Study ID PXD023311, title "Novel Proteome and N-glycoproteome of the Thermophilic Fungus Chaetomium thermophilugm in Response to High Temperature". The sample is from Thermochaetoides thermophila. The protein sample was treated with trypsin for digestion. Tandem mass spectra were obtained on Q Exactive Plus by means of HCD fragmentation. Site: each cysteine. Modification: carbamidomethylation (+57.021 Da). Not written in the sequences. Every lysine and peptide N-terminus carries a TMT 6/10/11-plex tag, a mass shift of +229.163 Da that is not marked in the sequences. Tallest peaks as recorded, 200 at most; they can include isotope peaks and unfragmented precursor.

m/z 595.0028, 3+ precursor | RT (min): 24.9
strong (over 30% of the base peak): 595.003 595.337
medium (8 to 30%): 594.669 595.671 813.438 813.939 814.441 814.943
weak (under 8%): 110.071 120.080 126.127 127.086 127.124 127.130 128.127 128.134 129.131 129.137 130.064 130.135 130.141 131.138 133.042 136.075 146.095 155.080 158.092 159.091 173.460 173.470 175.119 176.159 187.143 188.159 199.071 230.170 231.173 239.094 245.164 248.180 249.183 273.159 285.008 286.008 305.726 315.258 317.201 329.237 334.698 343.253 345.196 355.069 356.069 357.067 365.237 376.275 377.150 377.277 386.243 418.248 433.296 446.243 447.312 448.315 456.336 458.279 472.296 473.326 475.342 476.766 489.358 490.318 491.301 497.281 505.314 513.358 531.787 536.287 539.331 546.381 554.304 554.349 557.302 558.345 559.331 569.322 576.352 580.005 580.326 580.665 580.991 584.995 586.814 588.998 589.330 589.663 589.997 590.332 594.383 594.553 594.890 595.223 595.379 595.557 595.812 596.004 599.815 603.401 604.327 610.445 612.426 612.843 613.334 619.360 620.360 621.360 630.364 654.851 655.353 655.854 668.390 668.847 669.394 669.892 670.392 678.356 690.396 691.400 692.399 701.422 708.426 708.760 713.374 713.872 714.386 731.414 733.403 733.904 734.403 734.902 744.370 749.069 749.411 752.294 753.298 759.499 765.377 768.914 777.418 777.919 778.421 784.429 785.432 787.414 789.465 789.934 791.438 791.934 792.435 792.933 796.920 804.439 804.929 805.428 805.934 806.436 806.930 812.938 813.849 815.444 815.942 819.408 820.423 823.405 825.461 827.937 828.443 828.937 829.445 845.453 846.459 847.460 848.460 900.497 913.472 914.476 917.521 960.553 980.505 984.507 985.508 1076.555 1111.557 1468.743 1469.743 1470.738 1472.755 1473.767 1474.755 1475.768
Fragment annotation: nothing assigned
Putative IDs: unknown